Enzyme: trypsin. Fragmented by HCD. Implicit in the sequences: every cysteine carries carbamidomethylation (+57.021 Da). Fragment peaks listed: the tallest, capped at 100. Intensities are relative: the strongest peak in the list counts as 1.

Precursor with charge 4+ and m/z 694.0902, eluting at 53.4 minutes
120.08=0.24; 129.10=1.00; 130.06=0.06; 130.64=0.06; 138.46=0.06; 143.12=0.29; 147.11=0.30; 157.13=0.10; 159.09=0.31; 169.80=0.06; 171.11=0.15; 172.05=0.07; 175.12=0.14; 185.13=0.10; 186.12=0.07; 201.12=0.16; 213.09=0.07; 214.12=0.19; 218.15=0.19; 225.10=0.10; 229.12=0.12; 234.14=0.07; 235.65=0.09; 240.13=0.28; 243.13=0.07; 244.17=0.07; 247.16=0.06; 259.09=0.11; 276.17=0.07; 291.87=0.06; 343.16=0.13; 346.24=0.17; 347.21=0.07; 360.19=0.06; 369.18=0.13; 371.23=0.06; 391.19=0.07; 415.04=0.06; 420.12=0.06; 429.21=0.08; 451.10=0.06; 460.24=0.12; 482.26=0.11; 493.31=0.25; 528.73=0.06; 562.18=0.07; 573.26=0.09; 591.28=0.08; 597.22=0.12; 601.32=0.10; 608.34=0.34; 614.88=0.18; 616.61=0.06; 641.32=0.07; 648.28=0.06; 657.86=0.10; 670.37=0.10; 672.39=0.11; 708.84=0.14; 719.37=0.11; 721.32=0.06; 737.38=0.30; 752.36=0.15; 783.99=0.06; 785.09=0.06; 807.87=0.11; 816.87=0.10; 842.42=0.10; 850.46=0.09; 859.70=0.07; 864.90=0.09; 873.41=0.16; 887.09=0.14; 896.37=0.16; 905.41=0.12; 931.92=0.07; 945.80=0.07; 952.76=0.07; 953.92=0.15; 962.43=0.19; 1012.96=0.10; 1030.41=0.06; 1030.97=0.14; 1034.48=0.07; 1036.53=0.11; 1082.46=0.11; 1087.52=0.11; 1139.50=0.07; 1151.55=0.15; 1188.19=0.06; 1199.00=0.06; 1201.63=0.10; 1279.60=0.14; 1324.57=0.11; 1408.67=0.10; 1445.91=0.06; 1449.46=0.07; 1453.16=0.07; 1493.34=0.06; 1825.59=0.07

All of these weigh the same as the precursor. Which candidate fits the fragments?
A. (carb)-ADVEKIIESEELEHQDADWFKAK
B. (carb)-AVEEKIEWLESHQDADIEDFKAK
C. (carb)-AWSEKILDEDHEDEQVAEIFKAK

Answer: B ((carb)-AVEEKIEWLESHQDADIEDFKAK).

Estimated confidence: 99%
Interpreted peaks:
129.10,y1-18
608.34,y5
159.09,imm W
737.38,y6
147.11,y1
493.31,y4
120.08,imm F
214.12,b2
218.15,y2
962.43,b16^2
346.24,y3
873.41,y15^2
201.12,y2-17
953.92,b16-17^2
752.36,y13^2
1151.55,y10
887.09,y22^3
708.84,y12^2
1030.97,y17^2
1279.60,y11
343.16,b3
229.12,int VE
259.09,int EE
807.87,y14-18^2
719.37,y6-18
1036.53,y9
1087.52,y18^2
225.10,int SH
842.42,b7
816.87,y14^2
850.46,y7
864.90,y15-17^2
429.21,int IEW
243.13,int IE
347.21,int FKA
186.12,a2
391.19,int DFK
276.17,int FK
371.23,int EKI
360.19,y6-18^2
247.16,y4^2